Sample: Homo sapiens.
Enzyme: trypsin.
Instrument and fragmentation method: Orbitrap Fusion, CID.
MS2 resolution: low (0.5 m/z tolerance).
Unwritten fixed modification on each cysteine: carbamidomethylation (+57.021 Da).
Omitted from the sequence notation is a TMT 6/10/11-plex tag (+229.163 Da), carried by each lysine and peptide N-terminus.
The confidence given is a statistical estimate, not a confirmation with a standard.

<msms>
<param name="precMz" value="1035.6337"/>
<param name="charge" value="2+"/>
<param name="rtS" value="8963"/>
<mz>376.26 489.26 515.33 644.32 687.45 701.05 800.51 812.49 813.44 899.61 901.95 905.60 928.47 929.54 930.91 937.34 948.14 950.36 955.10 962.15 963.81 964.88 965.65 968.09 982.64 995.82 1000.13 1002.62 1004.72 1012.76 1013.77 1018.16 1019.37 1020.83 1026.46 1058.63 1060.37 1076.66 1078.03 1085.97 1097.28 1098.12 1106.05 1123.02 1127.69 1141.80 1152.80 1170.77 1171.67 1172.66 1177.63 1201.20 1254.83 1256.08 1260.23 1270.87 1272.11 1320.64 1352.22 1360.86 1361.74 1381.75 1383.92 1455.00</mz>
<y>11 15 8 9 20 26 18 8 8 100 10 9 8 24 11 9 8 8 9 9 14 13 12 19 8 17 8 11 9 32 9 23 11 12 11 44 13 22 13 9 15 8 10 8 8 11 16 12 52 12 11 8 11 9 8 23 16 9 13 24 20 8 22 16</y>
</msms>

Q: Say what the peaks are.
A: 376.26 y(1) | 489.26 y(2) | 899.61 y(6) | 1012.76 y(7) | 1141.80 y(8) | 1270.87 y(9) | 1383.92 y(10) | 1455.00 y(11) | 515.33 b(2) | 687.45 b(4) | 800.51 b(5) | 929.54 b(6) | 1058.63 b(7) | 1171.67 b(8) | 1013.77 y(7) iso1 | 1172.66 b(8) iso1

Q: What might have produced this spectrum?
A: WVTALEEIPSLIIK
Conf.: 0.99
Other possibilities: none

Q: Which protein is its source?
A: Protein virilizer homolog (VIRMA, Q69YN4), residues 400 to 413.